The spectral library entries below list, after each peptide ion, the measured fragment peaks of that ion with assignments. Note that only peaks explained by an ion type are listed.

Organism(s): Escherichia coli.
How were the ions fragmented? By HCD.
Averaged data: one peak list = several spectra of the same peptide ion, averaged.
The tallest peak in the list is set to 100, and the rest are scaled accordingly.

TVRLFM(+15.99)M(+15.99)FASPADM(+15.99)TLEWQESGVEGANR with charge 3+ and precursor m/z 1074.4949
169.097 21 int. PA
175.119 18 y1
201.124 5 b2
261.157 6 int. LF
284.124 73 int. PAD
289.161 14 y2
371.157 8 int. SPAD
417.220 44 y4
546.262 32 y5
555.225 8 int. LFM(+15.99)M(+15.99)
573.232 10 int. EWQE
645.333 9 y6
702.353 29 y7
789.385 44 y8
900.411 8 y9-H2O
918.426 49 y9
986.944 9 b17-NH3^2+
995.450 15 b17^2+
1029.463 14 y10-NH3
1046.486 61 y10
1232.566 100 y11
1361.609 81 y12
1474.692 47 y13
1575.740 39 y14
Confidence: 98%